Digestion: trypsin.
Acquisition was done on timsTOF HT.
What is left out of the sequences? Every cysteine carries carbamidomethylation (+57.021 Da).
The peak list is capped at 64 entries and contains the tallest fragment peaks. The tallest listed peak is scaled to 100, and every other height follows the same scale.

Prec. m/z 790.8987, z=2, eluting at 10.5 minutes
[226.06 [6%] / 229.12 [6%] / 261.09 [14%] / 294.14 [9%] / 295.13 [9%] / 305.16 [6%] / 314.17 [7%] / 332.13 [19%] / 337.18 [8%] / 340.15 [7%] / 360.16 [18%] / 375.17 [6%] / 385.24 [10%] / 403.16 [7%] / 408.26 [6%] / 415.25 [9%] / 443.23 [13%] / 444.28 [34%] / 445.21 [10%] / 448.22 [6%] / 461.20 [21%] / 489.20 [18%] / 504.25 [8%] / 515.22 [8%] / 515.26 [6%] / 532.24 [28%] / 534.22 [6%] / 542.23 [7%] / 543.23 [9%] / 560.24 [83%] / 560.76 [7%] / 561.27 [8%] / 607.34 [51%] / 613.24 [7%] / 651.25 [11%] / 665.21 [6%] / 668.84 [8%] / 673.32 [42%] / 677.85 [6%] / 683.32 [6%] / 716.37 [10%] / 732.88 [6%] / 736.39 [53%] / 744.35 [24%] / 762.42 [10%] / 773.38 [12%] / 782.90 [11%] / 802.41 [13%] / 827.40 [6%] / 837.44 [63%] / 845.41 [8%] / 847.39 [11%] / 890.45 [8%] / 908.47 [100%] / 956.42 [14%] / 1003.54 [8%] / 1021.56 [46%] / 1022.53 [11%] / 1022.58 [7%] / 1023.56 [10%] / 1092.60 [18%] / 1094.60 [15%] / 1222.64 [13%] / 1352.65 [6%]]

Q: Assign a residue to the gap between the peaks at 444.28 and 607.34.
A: With a residue mass of 163.06, tyrosine (Y) matches the gap of 163.06.

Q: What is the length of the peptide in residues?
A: Number of residues: 14.

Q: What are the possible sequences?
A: N[+0.9840]LMEALATEYPTVK 0.99

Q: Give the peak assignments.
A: 229.12: b2 | 261.09: internal ME | 314.17: internal EAL | 332.13: internal MEA | 360.16: b3 | 444.28: y4 | 445.21: internal LMEA | 461.20: a4 | 489.20: b4 | 532.24: a5 | 542.23: b5-H2O | 560.24: b5 | 607.34: y5 | 673.32: b6 | 716.37: a7 | 736.39: y6 | 744.35: b7 | 827.40: b8-H2O | 837.44: y7 | 845.41: b8 | 890.45: y8-H2O | 908.47: y8 | 956.42: b9-H2O | 1003.54: y9-H2O | 1021.56: y9 | 1092.60: y10

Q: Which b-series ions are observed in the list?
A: b2, b3, b4, b5, b6, b7 and b8.